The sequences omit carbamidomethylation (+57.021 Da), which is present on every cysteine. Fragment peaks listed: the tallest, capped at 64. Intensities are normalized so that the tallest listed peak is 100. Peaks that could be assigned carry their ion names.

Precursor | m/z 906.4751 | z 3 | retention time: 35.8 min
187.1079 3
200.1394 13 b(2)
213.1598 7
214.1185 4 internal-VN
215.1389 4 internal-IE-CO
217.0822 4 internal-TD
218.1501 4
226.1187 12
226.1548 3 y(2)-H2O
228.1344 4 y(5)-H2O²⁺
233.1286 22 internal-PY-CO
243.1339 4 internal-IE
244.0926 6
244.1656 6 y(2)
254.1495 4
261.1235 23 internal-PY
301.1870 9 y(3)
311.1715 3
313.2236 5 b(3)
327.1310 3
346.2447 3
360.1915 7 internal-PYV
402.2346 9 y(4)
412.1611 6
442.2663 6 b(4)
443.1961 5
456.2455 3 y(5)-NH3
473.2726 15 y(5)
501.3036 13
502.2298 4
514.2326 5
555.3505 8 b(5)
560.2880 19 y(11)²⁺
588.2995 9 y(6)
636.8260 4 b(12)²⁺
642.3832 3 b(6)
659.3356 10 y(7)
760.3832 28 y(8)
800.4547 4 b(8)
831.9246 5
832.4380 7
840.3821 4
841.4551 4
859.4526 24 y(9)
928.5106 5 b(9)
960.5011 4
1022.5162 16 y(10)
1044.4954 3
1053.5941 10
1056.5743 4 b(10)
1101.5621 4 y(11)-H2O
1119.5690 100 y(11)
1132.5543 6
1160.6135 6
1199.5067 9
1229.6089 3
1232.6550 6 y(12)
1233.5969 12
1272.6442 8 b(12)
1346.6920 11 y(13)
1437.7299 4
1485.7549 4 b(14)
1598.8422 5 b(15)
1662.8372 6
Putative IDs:
  AKIELSSAQQTDVNLPYVTADATGPK (99%)
Modifications: none
Elemental formula: C118H193N31O42
Precursor error: +4.2 ppm
Explained intensity: 72%
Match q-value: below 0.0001
Neutral mass: 2716.403 Da

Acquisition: The sample comes from Aliivibrio salmonicida LFI1238. Conditions of this sample: strain: LFI1238; medium: minimal medium with 1% beta-chitin as sole carbon source; time: mid-exponential phase. The protease used was trypsin. For these measurements the instrument was Q Exactive and fragmentation was done by HCD.